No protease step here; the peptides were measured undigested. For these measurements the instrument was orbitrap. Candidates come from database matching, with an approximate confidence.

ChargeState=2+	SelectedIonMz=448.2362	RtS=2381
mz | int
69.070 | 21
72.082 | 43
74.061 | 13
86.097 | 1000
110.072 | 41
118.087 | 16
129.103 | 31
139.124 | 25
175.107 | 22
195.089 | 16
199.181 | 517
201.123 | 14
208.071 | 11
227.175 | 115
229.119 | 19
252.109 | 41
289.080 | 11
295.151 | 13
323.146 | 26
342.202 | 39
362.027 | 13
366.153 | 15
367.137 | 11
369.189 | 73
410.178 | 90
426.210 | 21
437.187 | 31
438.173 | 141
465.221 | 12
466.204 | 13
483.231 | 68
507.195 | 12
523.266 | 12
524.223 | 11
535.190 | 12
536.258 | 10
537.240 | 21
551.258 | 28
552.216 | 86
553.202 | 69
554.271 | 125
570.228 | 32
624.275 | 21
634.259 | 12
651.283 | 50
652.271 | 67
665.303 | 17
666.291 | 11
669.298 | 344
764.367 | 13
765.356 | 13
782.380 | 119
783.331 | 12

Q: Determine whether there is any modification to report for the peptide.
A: No reportable modification.

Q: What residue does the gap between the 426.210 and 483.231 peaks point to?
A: Between the peaks lies a gap of 57.021, matching glycine (G), for which the residue mass is 57.021.

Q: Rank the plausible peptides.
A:
1. ILDAGGHNV | confident, 99%

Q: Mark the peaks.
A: V immonium = 72.08 | L/I immonium = 86.10 | H immonium = 110.07 | y1 = 118.09 | GH internal = 195.09 | a2 = 199.18 | LD-CO internal = 201.12 | b2 = 227.18 | LD internal = 229.12 | HN internal = 252.11 | AGGH internal = 323.15 | b3 = 342.20 | GGHN internal = 366.15 | y3 = 369.19 | y4 = 426.21 | y5-NH3 = 466.20 | y5 = 483.23 | y6-NH3 = 537.24 | y6 = 554.27 | y7-H2O = 651.28 | y7-NH3 = 652.27 | y7 = 669.30 | y8-H2O = 764.37 | y8-NH3 = 765.36 | y8 = 782.38

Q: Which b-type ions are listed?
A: b2 and b3.

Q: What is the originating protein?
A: 26S proteasome non-ATPase regulatory subunit 1 (PSMD1, Q99460), residues 736 to 744.